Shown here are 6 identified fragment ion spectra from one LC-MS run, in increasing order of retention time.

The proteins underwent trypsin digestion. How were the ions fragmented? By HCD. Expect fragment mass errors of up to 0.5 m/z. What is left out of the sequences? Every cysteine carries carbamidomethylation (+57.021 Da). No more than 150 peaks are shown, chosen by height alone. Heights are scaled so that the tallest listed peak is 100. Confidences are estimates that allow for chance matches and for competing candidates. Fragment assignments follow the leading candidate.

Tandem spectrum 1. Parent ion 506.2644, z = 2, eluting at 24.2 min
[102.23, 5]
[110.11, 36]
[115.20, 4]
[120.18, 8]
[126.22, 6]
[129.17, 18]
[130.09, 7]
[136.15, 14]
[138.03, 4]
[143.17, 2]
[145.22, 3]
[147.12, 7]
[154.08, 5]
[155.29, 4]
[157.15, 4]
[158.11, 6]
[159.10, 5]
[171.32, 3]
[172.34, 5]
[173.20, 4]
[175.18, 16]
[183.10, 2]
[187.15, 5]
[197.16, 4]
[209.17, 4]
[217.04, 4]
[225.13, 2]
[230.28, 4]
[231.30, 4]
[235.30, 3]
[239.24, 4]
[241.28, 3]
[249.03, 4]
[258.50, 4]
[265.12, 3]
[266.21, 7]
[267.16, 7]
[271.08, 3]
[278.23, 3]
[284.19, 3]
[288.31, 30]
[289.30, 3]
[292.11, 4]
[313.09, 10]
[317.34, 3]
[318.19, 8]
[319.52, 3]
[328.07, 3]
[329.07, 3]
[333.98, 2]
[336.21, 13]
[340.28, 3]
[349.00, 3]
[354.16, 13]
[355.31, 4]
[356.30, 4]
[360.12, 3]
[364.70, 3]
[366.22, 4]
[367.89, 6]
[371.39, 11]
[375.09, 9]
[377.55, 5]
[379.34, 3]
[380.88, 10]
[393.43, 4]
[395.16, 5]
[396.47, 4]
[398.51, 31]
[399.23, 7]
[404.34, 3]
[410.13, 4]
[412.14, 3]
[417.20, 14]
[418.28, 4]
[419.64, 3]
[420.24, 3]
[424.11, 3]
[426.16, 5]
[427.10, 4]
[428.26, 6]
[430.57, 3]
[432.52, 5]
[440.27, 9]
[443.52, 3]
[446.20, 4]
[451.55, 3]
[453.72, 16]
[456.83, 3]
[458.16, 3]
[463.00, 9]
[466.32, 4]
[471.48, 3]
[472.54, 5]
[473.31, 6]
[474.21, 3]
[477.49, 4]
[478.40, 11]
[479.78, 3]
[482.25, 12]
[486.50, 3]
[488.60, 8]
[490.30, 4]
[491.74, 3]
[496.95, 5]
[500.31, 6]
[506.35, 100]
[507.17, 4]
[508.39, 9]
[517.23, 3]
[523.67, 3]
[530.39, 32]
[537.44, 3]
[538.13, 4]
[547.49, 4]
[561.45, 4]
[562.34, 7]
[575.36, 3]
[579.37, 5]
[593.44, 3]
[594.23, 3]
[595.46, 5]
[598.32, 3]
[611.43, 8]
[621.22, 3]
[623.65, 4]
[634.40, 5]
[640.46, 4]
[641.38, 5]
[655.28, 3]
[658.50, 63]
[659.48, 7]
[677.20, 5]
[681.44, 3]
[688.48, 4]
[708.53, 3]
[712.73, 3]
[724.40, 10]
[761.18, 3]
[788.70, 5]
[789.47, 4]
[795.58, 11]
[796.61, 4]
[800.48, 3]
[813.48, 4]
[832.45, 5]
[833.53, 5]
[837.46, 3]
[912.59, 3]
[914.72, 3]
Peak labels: 110.11 immonium H, 158.11 y1-NH3, 175.18 y1, 288.31 y2, 336.21 b3-H2O, 354.16 b3, 355.31 b3 13C, 398.51 y6^2, 417.20 y3, 418.28 y3 13C, 463.00 y7^2, 482.25 b4, 530.39 y4, 640.46 y5-H2O, 641.38 y5-NH3, 658.50 y5, 659.48 y5 13C, 724.40 b6, 795.58 y6, 796.61 y6 13C, 837.46 b7
Possible identities:
1) SEHQLEIR (0.99)
Molecular formula: C42H70N14O15 | Matched intensity: 32% | Organism: Deinococcus radiodurans

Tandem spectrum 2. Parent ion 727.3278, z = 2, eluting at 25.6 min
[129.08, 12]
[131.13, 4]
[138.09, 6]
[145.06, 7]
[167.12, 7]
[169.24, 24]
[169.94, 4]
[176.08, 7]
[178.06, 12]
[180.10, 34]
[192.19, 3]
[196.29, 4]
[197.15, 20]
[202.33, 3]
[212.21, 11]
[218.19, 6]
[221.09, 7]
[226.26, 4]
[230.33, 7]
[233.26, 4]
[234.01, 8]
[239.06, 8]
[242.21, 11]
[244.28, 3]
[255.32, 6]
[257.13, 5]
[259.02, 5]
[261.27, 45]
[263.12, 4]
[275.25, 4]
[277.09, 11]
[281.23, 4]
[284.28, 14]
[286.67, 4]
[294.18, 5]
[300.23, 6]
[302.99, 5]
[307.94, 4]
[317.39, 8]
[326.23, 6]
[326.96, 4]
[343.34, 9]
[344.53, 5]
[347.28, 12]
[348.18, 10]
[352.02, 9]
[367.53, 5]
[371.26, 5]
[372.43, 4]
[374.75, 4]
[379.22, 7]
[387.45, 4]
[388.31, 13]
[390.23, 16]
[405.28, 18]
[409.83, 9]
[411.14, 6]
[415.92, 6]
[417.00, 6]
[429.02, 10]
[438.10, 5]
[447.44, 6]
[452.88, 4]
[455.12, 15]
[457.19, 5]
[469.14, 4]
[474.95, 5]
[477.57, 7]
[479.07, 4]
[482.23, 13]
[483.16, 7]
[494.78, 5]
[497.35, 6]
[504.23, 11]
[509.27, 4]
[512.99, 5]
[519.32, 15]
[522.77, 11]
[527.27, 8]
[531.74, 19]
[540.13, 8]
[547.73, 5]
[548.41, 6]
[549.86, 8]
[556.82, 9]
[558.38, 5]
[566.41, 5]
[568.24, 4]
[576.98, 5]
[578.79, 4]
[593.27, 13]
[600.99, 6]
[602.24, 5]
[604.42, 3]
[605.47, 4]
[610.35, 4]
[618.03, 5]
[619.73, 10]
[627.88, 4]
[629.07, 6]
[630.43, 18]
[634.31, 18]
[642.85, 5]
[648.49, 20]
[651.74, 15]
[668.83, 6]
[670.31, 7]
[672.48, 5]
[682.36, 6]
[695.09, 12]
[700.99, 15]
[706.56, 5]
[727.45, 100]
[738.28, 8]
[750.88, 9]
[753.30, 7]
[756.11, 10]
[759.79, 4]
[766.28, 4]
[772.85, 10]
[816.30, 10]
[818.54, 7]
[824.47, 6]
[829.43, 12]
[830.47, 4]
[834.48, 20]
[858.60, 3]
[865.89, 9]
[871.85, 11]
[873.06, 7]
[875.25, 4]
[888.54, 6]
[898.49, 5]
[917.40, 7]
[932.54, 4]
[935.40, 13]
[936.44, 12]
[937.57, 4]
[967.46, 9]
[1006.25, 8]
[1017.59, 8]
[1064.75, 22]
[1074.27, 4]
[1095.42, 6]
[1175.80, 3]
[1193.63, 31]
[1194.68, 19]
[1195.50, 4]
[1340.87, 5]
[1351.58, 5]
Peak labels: 233.26 a2, 261.27 y2 or b2, 388.31 y4-NH3, 390.23 b3, 405.28 y4, 519.32 b4, 648.49 y7, 834.48 y9, 1064.75 y11, 1193.63 y12, 1194.68 y12 13C
Possible identities:
1) LM(+15.99)EETADGSVGSNK (0.99)
Molecular formula: C57H96N16O26S | Matched intensity: 17% | Organism: Deinococcus radiodurans

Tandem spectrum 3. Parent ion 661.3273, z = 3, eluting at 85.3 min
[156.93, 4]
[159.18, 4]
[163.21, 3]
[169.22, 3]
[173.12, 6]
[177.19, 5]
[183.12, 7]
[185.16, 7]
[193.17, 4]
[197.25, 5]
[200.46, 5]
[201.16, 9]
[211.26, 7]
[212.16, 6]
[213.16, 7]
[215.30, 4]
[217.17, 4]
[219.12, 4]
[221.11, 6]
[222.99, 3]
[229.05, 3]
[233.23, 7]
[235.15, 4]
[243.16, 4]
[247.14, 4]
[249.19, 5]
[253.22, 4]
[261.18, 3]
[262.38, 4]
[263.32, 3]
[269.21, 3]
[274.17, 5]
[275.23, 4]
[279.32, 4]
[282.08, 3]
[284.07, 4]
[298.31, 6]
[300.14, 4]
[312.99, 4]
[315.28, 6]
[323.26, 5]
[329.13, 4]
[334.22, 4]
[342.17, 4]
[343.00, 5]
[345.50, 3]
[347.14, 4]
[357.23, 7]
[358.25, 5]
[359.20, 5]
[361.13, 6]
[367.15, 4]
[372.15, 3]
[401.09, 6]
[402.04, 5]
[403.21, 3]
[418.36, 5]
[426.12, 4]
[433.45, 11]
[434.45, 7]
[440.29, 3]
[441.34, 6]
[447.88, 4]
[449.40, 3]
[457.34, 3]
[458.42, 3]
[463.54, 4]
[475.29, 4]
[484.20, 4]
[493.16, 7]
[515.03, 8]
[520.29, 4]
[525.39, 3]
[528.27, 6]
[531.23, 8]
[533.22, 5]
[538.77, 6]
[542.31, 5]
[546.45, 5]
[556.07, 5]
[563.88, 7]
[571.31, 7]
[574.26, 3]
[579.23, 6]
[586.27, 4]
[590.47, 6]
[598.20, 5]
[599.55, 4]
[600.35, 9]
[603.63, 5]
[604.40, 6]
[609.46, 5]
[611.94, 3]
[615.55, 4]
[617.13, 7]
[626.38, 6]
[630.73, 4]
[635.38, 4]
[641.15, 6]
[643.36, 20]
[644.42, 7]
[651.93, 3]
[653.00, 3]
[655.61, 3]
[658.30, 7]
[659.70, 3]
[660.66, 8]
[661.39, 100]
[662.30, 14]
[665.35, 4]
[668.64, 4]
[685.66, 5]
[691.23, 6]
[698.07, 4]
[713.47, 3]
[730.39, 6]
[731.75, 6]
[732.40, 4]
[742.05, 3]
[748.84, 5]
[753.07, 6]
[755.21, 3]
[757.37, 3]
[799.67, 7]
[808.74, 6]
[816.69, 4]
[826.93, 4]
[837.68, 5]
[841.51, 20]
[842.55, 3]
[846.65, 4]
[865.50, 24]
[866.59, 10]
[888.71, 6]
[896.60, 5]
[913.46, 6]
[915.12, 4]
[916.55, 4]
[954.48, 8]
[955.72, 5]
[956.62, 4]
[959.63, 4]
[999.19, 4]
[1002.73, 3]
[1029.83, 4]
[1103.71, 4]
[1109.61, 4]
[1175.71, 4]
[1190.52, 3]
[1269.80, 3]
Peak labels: 185.16 b2, 201.16 y2-NH3, 418.36 y4, 433.45 y9^2, 515.03 y10^2, 571.31 y11^2, 600.35 y16^3, 604.40 y6, 635.38 y12^2, 643.36 y7-H2O, 644.42 y7-H2O 13C, 713.47 b6, 841.51 b7, 842.55 b7 13C, 865.50 y9, 866.59 y9 13C, 954.48 b8
Possible identities:
1) AIYHLDQLYGFGGEAEAK (0.99)
Molecular formula: C91H132N22O28 | Matched intensity: 18% | Organism: Deinococcus radiodurans

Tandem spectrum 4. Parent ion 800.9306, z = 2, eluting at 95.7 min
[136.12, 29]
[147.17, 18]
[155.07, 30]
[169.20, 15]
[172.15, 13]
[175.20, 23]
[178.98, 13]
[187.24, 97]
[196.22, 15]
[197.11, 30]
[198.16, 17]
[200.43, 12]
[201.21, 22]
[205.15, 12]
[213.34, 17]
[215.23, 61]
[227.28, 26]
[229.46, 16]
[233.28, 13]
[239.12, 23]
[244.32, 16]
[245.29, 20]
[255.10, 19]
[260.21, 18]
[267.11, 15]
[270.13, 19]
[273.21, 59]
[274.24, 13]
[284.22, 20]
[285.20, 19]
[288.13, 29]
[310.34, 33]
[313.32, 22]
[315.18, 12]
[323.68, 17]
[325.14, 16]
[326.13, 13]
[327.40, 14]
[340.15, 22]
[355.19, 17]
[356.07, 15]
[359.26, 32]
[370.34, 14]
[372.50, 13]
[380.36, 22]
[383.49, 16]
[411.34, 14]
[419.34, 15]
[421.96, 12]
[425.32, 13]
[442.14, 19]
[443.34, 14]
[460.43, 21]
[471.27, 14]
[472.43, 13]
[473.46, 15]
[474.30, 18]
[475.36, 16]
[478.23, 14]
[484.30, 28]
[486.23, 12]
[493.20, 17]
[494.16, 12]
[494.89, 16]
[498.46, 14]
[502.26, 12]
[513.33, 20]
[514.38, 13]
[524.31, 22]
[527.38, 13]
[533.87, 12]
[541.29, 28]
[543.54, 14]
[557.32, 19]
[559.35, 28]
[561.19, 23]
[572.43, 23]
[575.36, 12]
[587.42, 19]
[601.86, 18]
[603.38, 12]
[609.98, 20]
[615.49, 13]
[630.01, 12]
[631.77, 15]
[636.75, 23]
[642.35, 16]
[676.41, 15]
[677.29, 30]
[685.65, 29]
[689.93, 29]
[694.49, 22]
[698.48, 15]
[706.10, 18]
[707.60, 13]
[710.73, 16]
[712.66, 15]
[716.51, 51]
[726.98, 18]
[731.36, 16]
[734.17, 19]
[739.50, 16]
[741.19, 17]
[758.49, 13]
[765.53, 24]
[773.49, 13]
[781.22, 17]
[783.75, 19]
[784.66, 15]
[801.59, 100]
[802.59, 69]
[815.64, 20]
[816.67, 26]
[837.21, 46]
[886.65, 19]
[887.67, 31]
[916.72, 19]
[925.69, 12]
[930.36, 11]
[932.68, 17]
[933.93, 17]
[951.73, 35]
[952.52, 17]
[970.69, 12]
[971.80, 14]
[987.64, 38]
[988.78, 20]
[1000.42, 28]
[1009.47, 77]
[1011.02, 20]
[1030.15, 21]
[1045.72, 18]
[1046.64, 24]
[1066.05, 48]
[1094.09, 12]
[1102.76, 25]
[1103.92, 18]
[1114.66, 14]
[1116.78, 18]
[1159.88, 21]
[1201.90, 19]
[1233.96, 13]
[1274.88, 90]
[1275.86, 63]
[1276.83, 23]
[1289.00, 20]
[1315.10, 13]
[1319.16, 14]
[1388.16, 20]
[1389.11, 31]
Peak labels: 175.20 y1, 201.21 b2, 359.26 y3, 486.23 b5, 543.54 b6, 716.51 y6, 815.64 y7, 916.72 y8, 987.64 y9, 988.78 y9 13C, 1000.42 b11
Possible identities:
1) EALTAGAATVDELLAR (0.90)
Molecular formula: C68H117N19O25 | Matched intensity: 8% | Organism: Deinococcus radiodurans

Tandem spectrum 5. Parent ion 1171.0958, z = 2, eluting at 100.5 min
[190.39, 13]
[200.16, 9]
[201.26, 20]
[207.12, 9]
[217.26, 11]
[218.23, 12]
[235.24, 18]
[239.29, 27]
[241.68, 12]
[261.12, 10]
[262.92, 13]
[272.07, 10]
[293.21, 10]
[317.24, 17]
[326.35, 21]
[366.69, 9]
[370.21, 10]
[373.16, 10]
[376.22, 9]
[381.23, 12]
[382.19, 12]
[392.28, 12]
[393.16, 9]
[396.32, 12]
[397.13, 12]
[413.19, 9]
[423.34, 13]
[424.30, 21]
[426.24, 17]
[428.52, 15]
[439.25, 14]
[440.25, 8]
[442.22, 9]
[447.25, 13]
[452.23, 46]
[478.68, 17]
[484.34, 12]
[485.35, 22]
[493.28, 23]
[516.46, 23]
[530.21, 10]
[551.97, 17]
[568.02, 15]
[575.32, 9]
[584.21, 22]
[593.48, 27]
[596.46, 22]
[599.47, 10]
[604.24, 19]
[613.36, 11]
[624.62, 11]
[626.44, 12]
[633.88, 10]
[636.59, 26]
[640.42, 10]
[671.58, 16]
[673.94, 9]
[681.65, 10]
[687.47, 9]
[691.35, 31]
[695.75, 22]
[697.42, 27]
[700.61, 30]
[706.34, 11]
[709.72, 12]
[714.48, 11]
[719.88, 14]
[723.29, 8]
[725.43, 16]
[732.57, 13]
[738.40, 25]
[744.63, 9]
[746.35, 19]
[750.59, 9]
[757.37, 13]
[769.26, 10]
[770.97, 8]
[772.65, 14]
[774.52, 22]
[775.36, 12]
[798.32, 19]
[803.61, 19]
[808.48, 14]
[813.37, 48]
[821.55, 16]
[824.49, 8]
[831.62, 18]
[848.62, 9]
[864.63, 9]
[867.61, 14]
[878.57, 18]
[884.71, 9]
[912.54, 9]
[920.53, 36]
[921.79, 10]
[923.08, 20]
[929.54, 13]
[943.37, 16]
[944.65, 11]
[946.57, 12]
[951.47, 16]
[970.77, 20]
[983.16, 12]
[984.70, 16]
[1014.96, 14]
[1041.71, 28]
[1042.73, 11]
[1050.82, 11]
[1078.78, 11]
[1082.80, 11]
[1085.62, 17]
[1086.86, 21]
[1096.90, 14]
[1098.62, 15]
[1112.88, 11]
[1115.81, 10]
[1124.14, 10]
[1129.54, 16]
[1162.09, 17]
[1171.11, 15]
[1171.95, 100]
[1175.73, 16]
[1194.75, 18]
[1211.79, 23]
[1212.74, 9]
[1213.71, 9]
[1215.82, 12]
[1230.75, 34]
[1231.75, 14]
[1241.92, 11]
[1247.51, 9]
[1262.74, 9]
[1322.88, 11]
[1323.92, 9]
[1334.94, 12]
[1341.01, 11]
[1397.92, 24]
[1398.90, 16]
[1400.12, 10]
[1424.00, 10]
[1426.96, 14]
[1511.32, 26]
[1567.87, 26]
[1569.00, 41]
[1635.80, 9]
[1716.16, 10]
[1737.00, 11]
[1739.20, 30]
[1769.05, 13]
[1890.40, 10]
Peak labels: 218.23 y2, 381.23 y3, 452.23 y4, 604.24 b6, 636.59 y6, 732.57 y7-H2O, 750.59 y7, 757.37 b8-NH3, 774.52 b8, 775.36 b8 13C, 831.62 b9, 878.57 y8, 944.65 b10, 1041.71 y9, 1042.73 y9 13C, 1112.88 y10, 1162.09 precursor-H2O^2, 1211.79 y11, 1341.01 y12, 1397.92 y13, 1398.90 y13 13C, 1567.87 y15
Possible identities:
1) LGTGM(+15.99)QGLGLGEVAYQNALAYAK (0.99)
Molecular formula: C103H165N27O33S | Matched intensity: 17% | Organism: Deinococcus radiodurans

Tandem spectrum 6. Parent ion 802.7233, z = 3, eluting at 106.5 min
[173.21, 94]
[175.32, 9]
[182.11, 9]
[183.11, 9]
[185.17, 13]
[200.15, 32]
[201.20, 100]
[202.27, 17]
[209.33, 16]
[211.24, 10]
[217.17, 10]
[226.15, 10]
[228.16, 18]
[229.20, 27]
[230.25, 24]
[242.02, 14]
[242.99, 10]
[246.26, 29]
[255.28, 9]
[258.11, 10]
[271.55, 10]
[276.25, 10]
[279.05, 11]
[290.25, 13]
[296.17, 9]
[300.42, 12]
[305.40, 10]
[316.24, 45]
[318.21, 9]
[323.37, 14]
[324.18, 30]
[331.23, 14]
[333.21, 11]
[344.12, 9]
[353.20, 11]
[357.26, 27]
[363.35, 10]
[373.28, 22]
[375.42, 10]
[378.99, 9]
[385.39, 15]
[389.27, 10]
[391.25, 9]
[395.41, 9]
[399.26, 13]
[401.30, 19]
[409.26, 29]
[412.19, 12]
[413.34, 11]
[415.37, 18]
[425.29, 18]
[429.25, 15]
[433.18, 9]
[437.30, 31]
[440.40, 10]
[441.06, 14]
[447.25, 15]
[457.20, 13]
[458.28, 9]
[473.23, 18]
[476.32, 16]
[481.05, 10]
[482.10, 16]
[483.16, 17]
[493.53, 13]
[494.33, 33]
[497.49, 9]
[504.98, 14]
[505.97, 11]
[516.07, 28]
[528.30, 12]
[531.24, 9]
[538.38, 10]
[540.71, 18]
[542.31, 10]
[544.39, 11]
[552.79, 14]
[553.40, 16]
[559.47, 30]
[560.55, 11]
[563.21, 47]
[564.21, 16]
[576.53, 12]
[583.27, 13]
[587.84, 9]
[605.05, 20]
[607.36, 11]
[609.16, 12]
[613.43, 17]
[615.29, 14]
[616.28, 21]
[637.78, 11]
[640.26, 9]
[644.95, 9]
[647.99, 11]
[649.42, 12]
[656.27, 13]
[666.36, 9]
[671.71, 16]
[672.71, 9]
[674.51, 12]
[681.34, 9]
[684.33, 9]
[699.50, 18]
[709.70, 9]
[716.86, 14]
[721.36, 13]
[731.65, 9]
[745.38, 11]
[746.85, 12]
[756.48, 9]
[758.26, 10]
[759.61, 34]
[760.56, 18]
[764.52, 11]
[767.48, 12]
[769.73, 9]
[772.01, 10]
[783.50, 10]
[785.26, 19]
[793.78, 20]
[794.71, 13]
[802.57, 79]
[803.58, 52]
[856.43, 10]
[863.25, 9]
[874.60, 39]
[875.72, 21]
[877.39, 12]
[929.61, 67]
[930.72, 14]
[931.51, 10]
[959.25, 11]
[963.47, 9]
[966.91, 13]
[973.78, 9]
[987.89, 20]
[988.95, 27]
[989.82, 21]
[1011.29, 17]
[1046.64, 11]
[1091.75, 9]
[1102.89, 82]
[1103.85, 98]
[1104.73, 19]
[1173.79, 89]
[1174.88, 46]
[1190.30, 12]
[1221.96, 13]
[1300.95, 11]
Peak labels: 255.28 y2-NH3, 296.17 a3, 324.18 b3, 373.28 y3, 437.30 b4, 476.32 b5-H2O, 494.33 b5, 553.40 b11^2 or a6, 929.61 y8, 930.72 y8 13C, 1173.79 y10, 1174.88 y10 13C
Possible identities:
1) (-17.03)-QPDLGSLSINPQPFPTDQDTPR (0.90)
Molecular formula: C105H160N28O37 | Matched intensity: 14% | Organism: Deinococcus radiodurans